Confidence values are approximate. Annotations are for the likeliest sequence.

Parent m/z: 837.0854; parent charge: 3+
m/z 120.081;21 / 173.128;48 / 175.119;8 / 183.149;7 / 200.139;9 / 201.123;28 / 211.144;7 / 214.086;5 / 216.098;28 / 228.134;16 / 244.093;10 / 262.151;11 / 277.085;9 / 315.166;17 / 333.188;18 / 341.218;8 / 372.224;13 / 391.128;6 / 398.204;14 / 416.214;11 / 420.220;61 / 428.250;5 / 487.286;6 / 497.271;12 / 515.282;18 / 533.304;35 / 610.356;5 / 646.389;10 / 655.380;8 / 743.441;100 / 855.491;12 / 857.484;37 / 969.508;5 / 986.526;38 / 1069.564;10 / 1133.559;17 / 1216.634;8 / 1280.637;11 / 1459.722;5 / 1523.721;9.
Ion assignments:
175.119  y1
262.151  y2
333.188  y3
420.220  y4
533.304  y5
646.389  y6
743.441  y7
372.224  y7^2+
857.484  y8
1133.559  y10
1280.637  y11
201.123  b2
416.214  b4
515.282  b5
855.491  b8
986.526  b9
1523.721  b13
1069.564  y10-64
1216.634  y11-64
1459.722  y13-64
398.204  b4-18
497.271  b5-18
610.356  b6-18
969.508  b9-17
173.128  a2
487.286  a5
183.149  int(PL-28)
200.139  int(QV-28)
211.144  int(PL)
216.098  int(SQ)
228.134  int(QV)
244.093  int(DQ)
277.085  int(M(ox)E)
315.166  int(SQV)
341.218  int(QVL)
391.128  int(M(ox)EN)
428.250  int(ISQV)
120.081  immonium F
First choice: SISQVLNLMDQFM(ox)ENPLLSASR
Conf.: 0.99
Modifications: oxidation on M13 | Monoisotopic mass: 2508.2352 Da | Matched intensity: 98% | Protein match: (rape) hypothetical protein (DARMORV10_C01P20640.1, A0A816RB81) | Neutral mass: 2508.234 Da

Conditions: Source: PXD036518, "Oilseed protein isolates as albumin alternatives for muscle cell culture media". Alkaline extraction (pH 12.5), acid precipitation (pH 4.5), resolubilization at pH 7.2, 3 kDa ultrafiltration; DTT/IAA, S-trap trypsin digestion; nanoLC C18 100-min gradient, Orbitrap Exploris 480 DDA. Conditions of this sample: organism: Brassica napus; material: rapeseed protein isolate; extract: alkaline extraction, acid precipitation, soluble at pH 7.2, ultrafiltration 3 kDa. Digestion enzyme: trypsin. Instrument: Orbitrap Exploris 480, HCD.